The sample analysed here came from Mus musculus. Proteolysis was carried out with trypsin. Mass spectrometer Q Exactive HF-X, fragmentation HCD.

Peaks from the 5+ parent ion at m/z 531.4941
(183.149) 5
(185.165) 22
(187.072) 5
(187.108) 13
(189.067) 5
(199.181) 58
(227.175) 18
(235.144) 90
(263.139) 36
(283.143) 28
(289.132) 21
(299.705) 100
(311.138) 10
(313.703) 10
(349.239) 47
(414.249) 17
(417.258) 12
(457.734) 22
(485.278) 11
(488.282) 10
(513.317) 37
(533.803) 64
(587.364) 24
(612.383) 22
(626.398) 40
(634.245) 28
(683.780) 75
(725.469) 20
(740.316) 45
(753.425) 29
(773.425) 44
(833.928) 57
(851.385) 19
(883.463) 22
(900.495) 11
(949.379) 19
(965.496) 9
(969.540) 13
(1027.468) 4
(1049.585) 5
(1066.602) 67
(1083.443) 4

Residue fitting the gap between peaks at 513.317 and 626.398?
That is a gap of 113.081, so it matches leucine or isoleucine (L/I) (residue mass 113.084).

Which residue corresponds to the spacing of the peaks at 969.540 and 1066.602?
A residue mass of 97.053, that of proline (P), matches the observed gap of 97.062.

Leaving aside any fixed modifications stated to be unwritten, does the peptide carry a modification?
No modifications to list.

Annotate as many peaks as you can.
313.703 [b5++] | 414.249 [b3] | 417.258 [y3] | 485.278 [y9++] | 513.317 [b4] | 533.803 [y10++] | 587.364 [y5] | 626.398 [b5] | 725.469 [b6] | 773.425 [y7] | 833.928 [y15++] | 883.463 [y16++] | 969.540 [y9] | 1049.585 [y10-NH3] | 1066.602 [y10]

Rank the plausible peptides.
RKEVIVYVDDNQKPPVGEGLNRK, secure

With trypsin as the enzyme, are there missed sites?
3, namely after R1, K2 and R22.

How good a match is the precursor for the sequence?
Theoretical m/z 531.4942; mass error -0.2 ppm.